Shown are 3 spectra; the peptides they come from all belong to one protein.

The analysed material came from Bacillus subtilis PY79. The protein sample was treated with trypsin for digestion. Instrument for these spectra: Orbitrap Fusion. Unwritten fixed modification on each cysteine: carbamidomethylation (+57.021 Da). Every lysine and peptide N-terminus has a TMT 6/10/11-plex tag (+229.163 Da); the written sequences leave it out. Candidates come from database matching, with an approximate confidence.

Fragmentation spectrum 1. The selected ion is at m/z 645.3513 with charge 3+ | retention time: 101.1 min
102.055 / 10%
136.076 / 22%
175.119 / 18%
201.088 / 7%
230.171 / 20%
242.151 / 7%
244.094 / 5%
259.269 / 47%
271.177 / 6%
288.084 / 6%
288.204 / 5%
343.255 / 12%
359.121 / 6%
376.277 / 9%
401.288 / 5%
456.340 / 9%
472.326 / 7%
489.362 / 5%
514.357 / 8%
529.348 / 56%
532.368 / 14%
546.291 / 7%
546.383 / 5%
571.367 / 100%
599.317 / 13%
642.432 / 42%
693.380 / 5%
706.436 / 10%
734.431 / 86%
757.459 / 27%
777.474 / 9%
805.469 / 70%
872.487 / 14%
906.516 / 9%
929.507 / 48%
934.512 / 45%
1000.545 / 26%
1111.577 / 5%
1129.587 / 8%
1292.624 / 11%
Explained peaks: y1 +R at 175.119; y2 +L at 288.204; y3 +L at 401.288; y4 +A at 472.326; y5 +G at 529.348; y6 +I at 642.432; y7 +N(deam) at 757.459; y8 +D at 872.487; y9 +G at 929.507; y10 +A at 1000.545; y11 +E at 1129.587; b1 +L at 343.255; b2 +L at 456.340; b3 +D at 571.367; b4 +Y at 734.431; b5 +A at 805.469; b6 +E at 934.512; b10 at 1292.624; y2-NH3 at 271.177; y11-H2O at 1111.577; a4 at 706.436; a5 at 777.474; a6 at 906.516; int AE at 201.088; int IGA at 242.151; int AGD at 244.094; int GDN(deam) at 288.084; int AGDN(deam) at 359.121; imm E at 102.055; imm Y at 136.076; whole tag at 230.171
Best candidate: LLDYAEAGDN(deam)IGALLR
Match confidence: very strong

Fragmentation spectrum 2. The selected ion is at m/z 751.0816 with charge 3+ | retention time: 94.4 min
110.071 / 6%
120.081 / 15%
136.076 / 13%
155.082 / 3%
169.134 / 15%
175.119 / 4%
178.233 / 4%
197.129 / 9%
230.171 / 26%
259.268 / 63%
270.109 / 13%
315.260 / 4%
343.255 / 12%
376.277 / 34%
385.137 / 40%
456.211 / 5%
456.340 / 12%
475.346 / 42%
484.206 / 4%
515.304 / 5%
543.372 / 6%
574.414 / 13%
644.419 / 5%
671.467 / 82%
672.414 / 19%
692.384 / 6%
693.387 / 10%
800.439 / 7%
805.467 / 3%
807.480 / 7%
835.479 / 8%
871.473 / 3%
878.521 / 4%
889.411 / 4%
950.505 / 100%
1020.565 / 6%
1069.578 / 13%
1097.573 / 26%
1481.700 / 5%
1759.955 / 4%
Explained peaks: y1 +K at 376.277; y2 +V at 475.346; y3 +V at 574.414; y4 +P at 671.467; b1 +L at 343.255; b2 +L at 456.340; b3 +S at 543.372; b4 +E at 672.414; b5 +Y at 835.479; b6 +D at 950.505; b7 +F at 1097.573; b11 at 1481.700; a1 at 315.260; a4 at 644.419; a5 at 807.480; a7 at 1069.578; int PG at 155.082; int VP-CO at 169.134; int VP at 197.129; int PGD at 270.109; int PGDD at 385.137; int PGDDV at 484.206; imm F at 120.081; imm Y at 136.076; whole tag at 230.171
Best candidate: LLSEYDFPGDDVPVVK
Match confidence: very strong

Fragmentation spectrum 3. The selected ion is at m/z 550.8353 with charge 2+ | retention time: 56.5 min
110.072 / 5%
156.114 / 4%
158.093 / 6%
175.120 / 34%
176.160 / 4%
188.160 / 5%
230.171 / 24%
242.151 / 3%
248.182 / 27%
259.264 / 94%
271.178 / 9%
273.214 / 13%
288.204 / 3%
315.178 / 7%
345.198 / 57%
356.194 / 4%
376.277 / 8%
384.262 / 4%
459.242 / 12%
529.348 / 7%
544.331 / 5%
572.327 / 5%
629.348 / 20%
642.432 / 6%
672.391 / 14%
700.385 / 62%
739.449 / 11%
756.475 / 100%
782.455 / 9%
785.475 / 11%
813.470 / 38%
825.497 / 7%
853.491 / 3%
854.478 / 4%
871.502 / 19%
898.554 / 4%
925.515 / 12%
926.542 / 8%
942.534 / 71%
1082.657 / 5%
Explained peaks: y1 +R at 175.120; y2 +L at 288.204; y5 +GAL at 529.348; y6 +I at 642.432; y7 +N at 756.475; b1 +D at 345.198; b2 +N at 459.242; b3 +I at 572.327; b4 +G at 629.348; b5 +A at 700.385; b6 +L at 813.470; y1-NH3 at 158.093; y2-NH3 at 271.178; y3-NH3 at 384.262; y7-NH3 at 739.449; a3 at 544.331; a5 at 672.391; a6 at 785.475; int IGA at 242.151; int NIGA at 356.194; whole tag at 230.171
Best candidate: DNIGALLR
Match confidence: very strong

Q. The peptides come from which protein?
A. Elongation factor Tu (tuf, P33166).

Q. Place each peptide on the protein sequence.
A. LLSEYDFPGDDVPVVK (158-173), LLDYAEAGDNIGALLR (267-282), DNIGALLR (275-282).

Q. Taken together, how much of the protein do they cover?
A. Coverage 8% (32/396 residues).